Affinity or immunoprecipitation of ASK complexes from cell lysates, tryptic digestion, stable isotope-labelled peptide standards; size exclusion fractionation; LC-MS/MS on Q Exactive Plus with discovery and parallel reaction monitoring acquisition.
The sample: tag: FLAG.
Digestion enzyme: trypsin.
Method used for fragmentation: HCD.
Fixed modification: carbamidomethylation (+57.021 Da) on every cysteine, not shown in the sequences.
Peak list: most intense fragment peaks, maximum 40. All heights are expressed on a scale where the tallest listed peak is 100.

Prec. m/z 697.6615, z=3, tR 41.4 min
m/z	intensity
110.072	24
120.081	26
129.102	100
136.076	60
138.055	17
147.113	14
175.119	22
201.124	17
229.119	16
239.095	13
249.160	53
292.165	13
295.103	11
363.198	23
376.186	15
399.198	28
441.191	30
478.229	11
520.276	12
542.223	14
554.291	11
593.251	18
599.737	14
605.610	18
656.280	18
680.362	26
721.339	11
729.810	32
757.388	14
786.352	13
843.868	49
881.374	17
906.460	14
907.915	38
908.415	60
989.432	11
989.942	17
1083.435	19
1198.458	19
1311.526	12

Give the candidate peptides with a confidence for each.
IYKDIFLDSDCKDDTSR (confident, 99%)

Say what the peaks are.
120.081 = imm(F), 136.076 = imm(Y), 175.119 = y1, 201.124 = internal DI-CO, 229.119 = internal DI, 249.160 = a2, 292.165 = internal YK, 363.198 = y3, 376.186 = internal DIF, 441.191 = y7++, 478.229 = y4, 520.276 = b4, 542.223 = y9++, 593.251 = y5, 599.737 = y10++, 605.610 = y15+++, 656.280 = y11++, 721.339 = y6, 729.810 = y12++, 786.352 = y13++, 843.868 = y14++, 881.374 = y7, 907.915 = y15++, 908.415 = y15++ M+1, 989.432 = y16++, 989.942 = y16++ M+1, 1083.435 = y9, 1198.458 = y10, 1311.526 = y11